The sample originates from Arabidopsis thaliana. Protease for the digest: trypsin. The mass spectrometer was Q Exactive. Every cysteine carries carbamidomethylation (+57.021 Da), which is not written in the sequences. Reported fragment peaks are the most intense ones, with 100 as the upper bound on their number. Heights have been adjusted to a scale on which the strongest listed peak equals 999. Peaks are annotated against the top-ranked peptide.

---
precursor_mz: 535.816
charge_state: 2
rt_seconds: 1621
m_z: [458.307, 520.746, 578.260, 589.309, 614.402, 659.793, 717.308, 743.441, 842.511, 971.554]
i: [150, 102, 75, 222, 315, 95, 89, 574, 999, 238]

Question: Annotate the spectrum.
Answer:
y7+ 842.511
y6+ 743.441
y5+ 614.402
y8+ 971.554
y4+ 458.307

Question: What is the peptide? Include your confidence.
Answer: VEVEK[Formyl]IIGR - 0.90

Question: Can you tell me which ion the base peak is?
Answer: The identity of the m/z 842.511 peak is y7+: the last 7 residues (VEKIIGR), charge 1+.

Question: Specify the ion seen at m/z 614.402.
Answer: Peak at m/z 614.402, assigned y5+: the last 5 residues (KIIGR), charge 1+.